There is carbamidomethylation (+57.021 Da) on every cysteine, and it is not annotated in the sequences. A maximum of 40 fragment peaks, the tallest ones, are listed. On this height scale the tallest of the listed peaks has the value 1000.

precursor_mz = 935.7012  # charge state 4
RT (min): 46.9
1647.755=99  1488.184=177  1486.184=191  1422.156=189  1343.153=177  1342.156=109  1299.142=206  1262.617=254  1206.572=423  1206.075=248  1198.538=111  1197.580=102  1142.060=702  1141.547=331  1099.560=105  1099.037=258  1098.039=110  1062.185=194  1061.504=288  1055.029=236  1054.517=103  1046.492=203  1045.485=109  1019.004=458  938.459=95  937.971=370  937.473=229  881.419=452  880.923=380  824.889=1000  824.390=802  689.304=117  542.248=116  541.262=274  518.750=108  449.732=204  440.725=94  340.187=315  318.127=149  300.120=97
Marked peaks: 689.304 y6+, 1045.485 y9+ +NIE, 1647.755 y14+, 824.390 y14++, 880.923 y15++ +L, 937.473 y16++ +I, 1019.004 y17++ +Y, 1054.517 y18++ +A, 1098.039 y19++ +S, 1141.547 y20++ +S, 1206.075 y21++ +E, 1262.617 y22++ +L, 1486.184 y26++, 1198.538 b32+++, 1197.580 y21-NH3++, 541.262 b5-H2O+, 542.248 b5-NH3+, 881.419 b8-NH3+, 300.120 int(SET-H2O), 318.127 int(SET), 340.187 int(PLE), 824.889 y14++ isotope, 937.971 y16++ isotope, 1206.572 y21++ isotope
What it could be:
1. QLSETPLECSALESSAYILPHRPDNIESCTHGK (confidence 90%)
Modified residues: only the fixed ones; Calculated monoisotopic mass: 3738.7618 Da; Precursor error: +3.7 ppm; Intensity explained: 67%; Bonds covered: 13 of 32; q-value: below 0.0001; Source protein: Ectonucleotide pyrophosphatase/phosphodiesterase family member 1 (Enpp1, P06802); Position in protein: 821-853; Organism: Mus musculus; Neutral mass: 3738.776 Da

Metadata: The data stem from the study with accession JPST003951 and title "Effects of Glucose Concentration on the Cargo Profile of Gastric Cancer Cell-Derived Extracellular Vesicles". The sample derives from Mus musculus. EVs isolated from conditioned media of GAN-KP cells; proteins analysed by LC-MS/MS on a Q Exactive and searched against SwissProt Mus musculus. Conditions of this sample: strain: GAN-KP gastric cancer cells; material: extracellular vesicles from conditioned medium. Digestion: trypsin. The instrument in this experiment was Q Exactive.